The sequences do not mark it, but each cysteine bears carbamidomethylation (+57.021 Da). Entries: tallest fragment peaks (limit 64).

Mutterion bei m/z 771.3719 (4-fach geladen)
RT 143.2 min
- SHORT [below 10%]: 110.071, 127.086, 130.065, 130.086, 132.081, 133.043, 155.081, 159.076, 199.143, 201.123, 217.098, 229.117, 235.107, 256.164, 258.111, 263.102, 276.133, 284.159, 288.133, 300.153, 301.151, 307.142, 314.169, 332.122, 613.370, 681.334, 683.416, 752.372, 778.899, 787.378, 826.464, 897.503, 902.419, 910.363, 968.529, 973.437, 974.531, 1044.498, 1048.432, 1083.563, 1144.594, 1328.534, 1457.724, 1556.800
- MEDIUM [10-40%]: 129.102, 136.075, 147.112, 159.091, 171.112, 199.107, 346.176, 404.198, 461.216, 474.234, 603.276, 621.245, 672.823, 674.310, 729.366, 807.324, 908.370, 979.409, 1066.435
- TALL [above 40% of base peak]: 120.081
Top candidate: [Delta:H(2)C(2)]-TAFQEALDAAGDKLVVVDFSATWCGPCK
Match confidence: 0.80
Close rivals: n/a
Neutral mass: 3081.458 Da
Fragment matches: 147.11 is y1 | 307.14 is y2 | 404.20 is y3 | 461.22 is y4 | 621.25 is y5 | 807.32 is y6 | 908.37 is y7 | 979.41 is y8 | 1066.44 is y9 | 1328.53 is y11 | 199.11 is b2 | 346.18 is b3 | 474.23 is b4 | 603.28 is b5 | 674.31 is b6 | 902.42 is b8 | 1044.50 is b10 | 672.82 is b13^2 | 1457.72 is b14 | 729.37 is b14^2 | 1556.80 is b15 | 778.90 is b15^2 | 129.10 is y1-18 | 130.09 is y1-17 | 1048.43 is y9-18 | 171.11 is a2 | 127.09 is int GP-28 | 155.08 is int GP | 159.08 is int SA | 199.14 is int VV | 201.12 is int LD-28 | 217.10 is int FS-18 | 229.12 is int LD | 235.11 is int FS | 263.10 is int DF | 276.13 is int FQ | 288.13 is int TW | 300.15 is int ALD | 301.15 is int GDK | 314.17 is int EAL | 120.08 is Imm-F | 133.04 is Imm-C(cam) | 159.09 is Imm-W

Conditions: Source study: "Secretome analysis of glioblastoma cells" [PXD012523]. The sample was prepared from Homo sapiens. The study asks which proteins glioblastoma cells secrete under hypoxia in a PERK-dependent way. Conditioned serum-free media from LN308 cells were collected after 72 h under hypoxia or normoxia, with or without the PERK inhibitor GSK2606414, and analysed by label-free shotgun proteomics. Experimental condition: strain: LN308 glioblastoma cell line; material: conditioned medium (secretome); medium: serum-free DMEM; extract: ethanol-precipitated proteins, tryptic digest. Proteolysis was carried out with trypsin. Mass spectrometer Q Exactive, fragmentation HCD.